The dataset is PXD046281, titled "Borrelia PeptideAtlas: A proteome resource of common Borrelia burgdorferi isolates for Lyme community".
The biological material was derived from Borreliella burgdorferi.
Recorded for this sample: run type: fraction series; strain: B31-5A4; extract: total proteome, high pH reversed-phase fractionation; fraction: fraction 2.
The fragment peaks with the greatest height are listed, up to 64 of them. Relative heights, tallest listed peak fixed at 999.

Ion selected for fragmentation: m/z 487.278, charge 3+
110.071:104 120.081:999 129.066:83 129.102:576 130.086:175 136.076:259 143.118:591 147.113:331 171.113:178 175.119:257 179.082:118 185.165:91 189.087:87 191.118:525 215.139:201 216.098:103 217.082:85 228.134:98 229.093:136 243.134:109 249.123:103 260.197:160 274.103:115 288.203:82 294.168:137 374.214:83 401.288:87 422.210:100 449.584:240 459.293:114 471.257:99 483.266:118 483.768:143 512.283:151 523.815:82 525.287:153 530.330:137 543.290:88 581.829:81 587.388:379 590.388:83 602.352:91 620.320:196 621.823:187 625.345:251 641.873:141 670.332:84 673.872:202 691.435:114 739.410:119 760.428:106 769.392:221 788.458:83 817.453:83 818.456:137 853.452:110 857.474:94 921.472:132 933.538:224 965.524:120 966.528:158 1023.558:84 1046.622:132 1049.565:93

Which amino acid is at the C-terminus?
That is lysine (K).

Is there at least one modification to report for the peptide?
Yes, list oxidation on M7.

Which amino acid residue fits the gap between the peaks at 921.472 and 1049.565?
The residue matching the gap of 128.093 is lysine (K), residue mass 128.095.

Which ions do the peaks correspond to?
* 147.113 = y1 +K
* 260.197 = y2 +L
* 459.293 = y5 +AAG
* 921.472 = y9
* 1049.565 = y10 +K
* 525.287 = y10²⁺
* 581.829 = y11²⁺ +I
* 625.345 = y12²⁺ +S
* 673.872 = y13²⁺ +P
* 449.584 = y13³⁺
* 129.102 = y1-H2O
* 130.086 = y1-NH3
* 857.474 = y9-CH4SO
* 641.873 = y13-CH4SO²⁺

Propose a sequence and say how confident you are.
1) IPSIKDM[Oxidation]SIAAGLK (prob. 0.99)